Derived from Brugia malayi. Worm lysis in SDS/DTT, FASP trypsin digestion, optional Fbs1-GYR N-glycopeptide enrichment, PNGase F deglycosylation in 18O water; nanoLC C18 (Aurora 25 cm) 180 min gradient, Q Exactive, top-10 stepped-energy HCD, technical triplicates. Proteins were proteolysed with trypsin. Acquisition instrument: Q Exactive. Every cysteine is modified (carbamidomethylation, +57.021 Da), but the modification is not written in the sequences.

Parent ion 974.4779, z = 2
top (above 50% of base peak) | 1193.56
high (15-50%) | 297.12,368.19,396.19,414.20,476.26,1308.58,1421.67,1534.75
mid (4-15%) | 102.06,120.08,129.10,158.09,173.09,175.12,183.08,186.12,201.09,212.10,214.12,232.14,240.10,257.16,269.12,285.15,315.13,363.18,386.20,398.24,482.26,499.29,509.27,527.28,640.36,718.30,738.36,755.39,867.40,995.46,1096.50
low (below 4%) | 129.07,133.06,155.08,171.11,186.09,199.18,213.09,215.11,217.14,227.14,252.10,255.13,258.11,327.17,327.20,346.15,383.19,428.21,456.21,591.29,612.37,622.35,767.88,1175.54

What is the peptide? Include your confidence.
EAGGVLLDPTGAEFDIMGR, 0.99

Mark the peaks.
175.12 (y1); 232.14 (y2); 363.18 (y3); 476.26 (y4); 591.29 (y5); 738.36 (y6); 867.40 (y7); 995.46 (y9); 1096.50 (y10); 1193.56 (y11); 1308.58 (y12); 1421.67 (y13); 1534.75 (y14); 767.88 (y14++); 201.09 (b2); 258.11 (b3); 315.13 (b4); 414.20 (b5); 527.28 (b6); 640.36 (b7); 755.39 (b8); 158.09 (y1-NH3); 215.11 (y2-NH3); 346.15 (y3-NH3); 1175.54 (y11-H2O); 183.08 (b2-H2O); 240.10 (b3-H2O); 297.12 (b4-H2O); 396.19 (b5-H2O); 509.27 (b6-H2O); 622.35 (b7-H2O); 102.06 (a1); 173.09 (a2); 386.20 (a5); 499.29 (a6); 612.37 (a7); 129.07 (internal AG); 186.09 (internal AGG); 213.09 (internal DP); 214.12 (internal GGV); 285.15 (internal AGGV); 327.17 (internal PTGA); 327.20 (internal GGVL); 456.21 (internal PTGAE); 120.08 (F immonium)